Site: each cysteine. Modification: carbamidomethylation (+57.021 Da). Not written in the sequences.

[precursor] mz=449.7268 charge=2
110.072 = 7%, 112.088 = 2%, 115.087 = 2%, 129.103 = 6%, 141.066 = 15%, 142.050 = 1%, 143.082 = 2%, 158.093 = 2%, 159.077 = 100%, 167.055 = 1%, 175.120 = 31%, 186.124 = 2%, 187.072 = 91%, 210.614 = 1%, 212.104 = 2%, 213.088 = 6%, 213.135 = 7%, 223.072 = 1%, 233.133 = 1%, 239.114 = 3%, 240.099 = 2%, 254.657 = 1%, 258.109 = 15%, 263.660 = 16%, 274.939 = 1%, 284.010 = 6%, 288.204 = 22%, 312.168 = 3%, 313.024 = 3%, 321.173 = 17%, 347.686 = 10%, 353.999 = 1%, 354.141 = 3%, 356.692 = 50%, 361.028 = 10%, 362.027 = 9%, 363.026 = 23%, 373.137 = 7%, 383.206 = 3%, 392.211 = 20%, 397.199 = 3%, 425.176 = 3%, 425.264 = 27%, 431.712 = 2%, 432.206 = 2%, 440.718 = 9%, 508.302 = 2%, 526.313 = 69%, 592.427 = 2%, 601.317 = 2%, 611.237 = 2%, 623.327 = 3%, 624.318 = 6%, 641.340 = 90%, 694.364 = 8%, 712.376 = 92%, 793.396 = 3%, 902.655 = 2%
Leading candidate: DAADTHLR - 0.99
Modified residues: none
Calculated mass: 897.4304 Da
Mass error: +9.6 ppm
Explained intensity: 86%
Bonds covered: 7 of 7
Protein: Guanidinoacetate N-methyltransferase (GAMT, Q14353)
Order not fixed by the main ion series: none
Identified fragments:
ion	m/z
immonium H	110.072
immonium R-NH3	112.088
int(AA-CO)	115.087
int(AA)	143.082
y1-NH3	158.093
a2	159.077
y1	175.120
b2	187.072
int(TH)	239.114
b3-H2O	240.099
y4-H2O 2+	254.657
b3	258.109
y4 2+	263.660
y2	288.204
y5-H2O 2+	312.168
y5 2+	321.173
y6-H2O 2+	347.686
int(DTH)	354.141
y6 2+	356.692
b4	373.137
y7-H2O 2+	383.206
y7 2+	392.211
y3	425.264
precursor-H2O 2+	440.718
y4-H2O	508.302
y4	526.313
y5-H2O	623.327
y5-NH3	624.318
y5	641.340
y6-H2O	694.364
y6	712.376

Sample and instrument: The sample material stems from Homo sapiens. Fragmentation type: HCD.